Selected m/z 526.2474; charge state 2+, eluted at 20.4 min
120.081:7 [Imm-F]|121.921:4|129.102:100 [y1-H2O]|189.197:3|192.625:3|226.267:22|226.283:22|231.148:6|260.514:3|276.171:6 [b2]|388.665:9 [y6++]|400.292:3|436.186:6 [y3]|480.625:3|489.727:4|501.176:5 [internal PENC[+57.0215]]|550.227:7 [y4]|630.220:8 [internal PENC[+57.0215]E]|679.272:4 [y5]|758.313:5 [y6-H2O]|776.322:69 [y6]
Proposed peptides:
1. FKPENC[+57.0215]EK (prob. 99%)
Modifications: carbamidomethylation on C6
Theoretical neutral mass: 1050.4804 Da
Bonds covered: 4 of 7
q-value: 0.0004
Taxon: Chlamydomonas reinhardtii
Observed mass: 1050.480 Da
Order not fixed by the main ion series: F1-K2, C6-K8

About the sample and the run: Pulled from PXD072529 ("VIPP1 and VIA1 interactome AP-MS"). The study covers Synechocystis sp. PCC 6803 and Chlamydomonas reinhardtii. Cleavage enzyme: trypsin. Fragmentation | HCD.